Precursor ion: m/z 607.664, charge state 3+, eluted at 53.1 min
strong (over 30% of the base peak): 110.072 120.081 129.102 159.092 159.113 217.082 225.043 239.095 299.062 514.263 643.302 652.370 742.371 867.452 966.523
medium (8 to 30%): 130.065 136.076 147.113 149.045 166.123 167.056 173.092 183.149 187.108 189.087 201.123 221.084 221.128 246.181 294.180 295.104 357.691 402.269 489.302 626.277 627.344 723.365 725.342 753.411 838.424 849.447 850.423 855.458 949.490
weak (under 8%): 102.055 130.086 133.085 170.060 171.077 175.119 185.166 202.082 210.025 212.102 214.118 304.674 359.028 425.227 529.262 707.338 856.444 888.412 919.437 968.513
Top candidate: DIKGDNVLVNTYSGVVK [99%]
Formula: C80H133N21O27
Theoretical neutral mass: 1819.9680 Da
Share of listed intensity explained: 39%
Source protein: Mitogen-activated protein kinase kinase kinase 15 (MAP3K15, Q6ZN16)
Location: 773-789
Organism: Homo sapiens
Neutral mass: 1819.970 Da
Assignments: 129.102 (y1-H2O+); 130.086 (y1-NH3+); 136.076 (imm(Y)); 147.113 (y1+); 201.123 (a2+); 246.181 (y2+); 402.269 (y4+); 425.227 (y8-H2O++); 489.302 (y5+); 529.262 (b5+); 626.277 (b6-NH3+); 643.302 (b6+); 652.370 (y6+); 725.342 (b7-NH3+); 742.371 (b7+); 753.411 (y7+); 838.424 (b8-NH3+); 849.447 (y8-H2O+); 850.423 (y8-NH3+); 855.458 (b8+); 867.452 (y8+); 949.490 (y9-NH3+); 966.523 (y9+)

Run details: In terms of species, the sample is from Homo sapiens. Proteolytic enzyme: trypsin. The peptide ions were fragmented by HCD.